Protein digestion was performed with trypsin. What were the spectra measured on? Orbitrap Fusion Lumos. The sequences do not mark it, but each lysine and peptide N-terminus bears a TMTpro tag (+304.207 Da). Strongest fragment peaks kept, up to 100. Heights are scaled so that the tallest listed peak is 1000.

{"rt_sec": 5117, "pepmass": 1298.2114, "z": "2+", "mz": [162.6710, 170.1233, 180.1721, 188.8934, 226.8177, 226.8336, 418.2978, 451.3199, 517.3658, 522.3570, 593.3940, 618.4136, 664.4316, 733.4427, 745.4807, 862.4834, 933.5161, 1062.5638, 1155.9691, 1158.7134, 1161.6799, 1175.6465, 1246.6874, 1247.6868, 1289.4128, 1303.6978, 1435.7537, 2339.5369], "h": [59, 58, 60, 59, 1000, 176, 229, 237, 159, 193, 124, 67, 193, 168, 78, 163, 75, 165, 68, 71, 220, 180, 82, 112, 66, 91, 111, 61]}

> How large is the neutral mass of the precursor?
2594.408 Da. Working: subtract the proton mass 1.00728 from the m/z, then multiply by 2.

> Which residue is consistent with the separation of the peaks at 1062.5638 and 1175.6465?
With a residue mass of 113.0841, leucine or isoleucine (L/I) matches the gap of 113.0827.

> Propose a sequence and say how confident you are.
LVTDEAELAGMPESALAAAK
Confidence: very high, 99%

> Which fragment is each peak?
451.32 y1, 418.30 b1, 1161.68 y9, 664.43 y4, 522.36 y2, 1175.65 b8, 733.44 b4, 1062.56 b7, 862.48 b5, 517.37 b2, 593.39 y3, 1247.69 b9 M+1, 1303.70 b10, 1246.69 b9, 933.52 b6, 618.41 b3

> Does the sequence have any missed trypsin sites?
Missed sites: 0.

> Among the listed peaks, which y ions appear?
y1, y2, y3, y4 and y9.

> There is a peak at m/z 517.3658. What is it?
Assignment for m/z 517.3658: b2, i.e. the first 2 residues (LV), charge 1+.

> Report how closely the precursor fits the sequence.
The computed m/z is 1298.2134; the error is therefore -1.5 ppm.